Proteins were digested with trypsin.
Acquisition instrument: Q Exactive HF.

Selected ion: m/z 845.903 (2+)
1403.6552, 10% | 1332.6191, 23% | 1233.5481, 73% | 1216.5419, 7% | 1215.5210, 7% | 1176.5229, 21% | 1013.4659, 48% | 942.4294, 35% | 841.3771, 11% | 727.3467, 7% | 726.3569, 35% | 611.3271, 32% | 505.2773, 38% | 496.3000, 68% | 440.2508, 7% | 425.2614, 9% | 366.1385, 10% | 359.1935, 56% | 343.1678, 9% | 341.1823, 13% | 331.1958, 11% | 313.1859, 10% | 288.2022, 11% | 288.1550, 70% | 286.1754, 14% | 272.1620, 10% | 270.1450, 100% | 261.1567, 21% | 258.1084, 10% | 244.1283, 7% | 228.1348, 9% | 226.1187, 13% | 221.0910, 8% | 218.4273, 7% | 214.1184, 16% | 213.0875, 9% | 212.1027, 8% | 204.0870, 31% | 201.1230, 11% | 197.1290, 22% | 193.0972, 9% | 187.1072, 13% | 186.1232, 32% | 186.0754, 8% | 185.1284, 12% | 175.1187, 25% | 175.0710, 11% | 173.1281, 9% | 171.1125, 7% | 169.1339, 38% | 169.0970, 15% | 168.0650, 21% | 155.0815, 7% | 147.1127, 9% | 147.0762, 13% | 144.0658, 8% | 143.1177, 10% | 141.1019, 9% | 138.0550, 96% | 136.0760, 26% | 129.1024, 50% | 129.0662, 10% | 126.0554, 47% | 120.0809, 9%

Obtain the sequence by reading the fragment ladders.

The neutral mass of the precursor (m/z 845.903, 2+) is 1689.791 Da.

y ladder (C-terminus first), start = water + proton (19.018):
y1 175.1187: +156.1009 = R
y2 288.2022: +113.0835 = L/I
y3 425.2614: +137.0592 = H
y4 496.3000: +71.0386 = A
y5 611.3271: +115.0271 = D
y6 726.3569: +115.0298 = D
y7 841.3771: +115.0202 = D
y8 942.4294: +101.0523 = T
y9 1013.4659: +71.0365 = A
y10 1176.5229: +163.0570 = Y
y11 1233.5481: +57.0252 = G
y12 1332.6191: +99.0710 = V
y13 1403.6552: +71.0361 = A
Gap between the last y ion and the whole peptide (MH+): 287.14 = tentatively M + R, or T + W, order unknown

b ladder, read from the N-terminal end, beginning with a proton (1.007):
b2 175.0710: +174.0637 = tentatively A + C, or S + S, order unknown
b3 288.1550: +113.0840 = L/I
b4 359.1935: +71.0385 = A

That gives [174.0637 Da]LAVGYATDDDAHLR; these steps do not settle the rest. Read L as L or I.

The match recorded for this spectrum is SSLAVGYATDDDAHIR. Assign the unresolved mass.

174.0637 = SS (calculated 174.064)
Total: 1689.796 Da calculated, 1689.791 Da from the precursor.

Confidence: high
Peaks accounted for: y1 (175.1187) | y2 (288.2022) | y3 (425.2614) | y4 (496.3000) | y5 (611.3271) | y6 (726.3569) | y7 (841.3771) | y8 (942.4294) | y9 (1013.4659) | y10 (1176.5229) | y11 (1233.5481) | y12 (1332.6191) | y13 (1403.6552) | b2 (175.0710) | b3 (288.1550) | b4 (359.1935) | b3-H2O (270.1450) | b4-H2O (341.1823) | b5-H2O (440.2508) | a2 (147.0762) | a4 (331.1958) | int AV-CO (143.1177) | int AV (171.1125) | int SL-CO (173.1281) | int LA (185.1284) | int GY-CO (193.0972) | int SL (201.1230) | int GY (221.0910) | int AVG (228.1348) | int SLA (272.1620) | imm. Y (136.0760)